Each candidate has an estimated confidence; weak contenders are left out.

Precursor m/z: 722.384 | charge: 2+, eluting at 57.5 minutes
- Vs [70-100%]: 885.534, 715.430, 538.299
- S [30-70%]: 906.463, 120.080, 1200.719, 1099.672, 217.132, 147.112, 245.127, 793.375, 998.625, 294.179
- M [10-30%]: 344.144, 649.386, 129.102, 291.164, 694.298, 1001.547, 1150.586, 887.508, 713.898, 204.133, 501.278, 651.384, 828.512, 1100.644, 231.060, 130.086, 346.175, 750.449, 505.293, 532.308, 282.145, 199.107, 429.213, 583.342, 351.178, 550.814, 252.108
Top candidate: DDIVNHVIPFFK
Est. probability: 99%
Other possibilities: nothing close
Modified residues: none
Chemical formula: C69H102N16O18
Monoisotopic mass: 1442.7558 Da
Bond coverage: 9 of 11
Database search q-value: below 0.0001
Source protein: Importin N-terminal domain-containing protein (imb-1, Q9BIB8)
Residues: 368-379
Protein's organism: Caenorhabditis elegans
Observed mass: 1442.753 Da
Interpreted peaks: 120.080 [immonium F] | 129.102 [y(1)-18] | 130.086 [y(1)-17] | 147.112 [y(1)] | 217.132 [PF-28 internal] | 231.060 [b(2)] | 245.127 [PF internal] | 252.108 [NH internal] | 294.179 [y(2)] | 344.144 [b(3)] | 351.178 [VNH internal] | 501.278 [y(8)^2+] | 538.299 [y(4)] | 550.814 [y(9)^2+] | 651.384 [y(5)] | 750.449 [y(6)] | 793.375 [b(7)] | 887.508 [y(7)] | 906.463 [b(8)] | 1001.547 [y(8)] | 1150.586 [b(10)]

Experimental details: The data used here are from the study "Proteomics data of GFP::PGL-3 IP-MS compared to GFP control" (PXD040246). Origin (species): Caenorhabditis elegans. Immunoprecipitation-mass spectrometry was used to identify protein components of PGL granules in heat-stressed Caenorhabditis elegans embryos. GFP::PGL-3 was pulled down with GFP-Trap beads from extracts of embryos grown at 26 °C and compared with a GFP-only control pull-down. Cleavage enzyme: trypsin. For these measurements the instrument was Orbitrap Exploris 480 and fragmentation was done by HCD.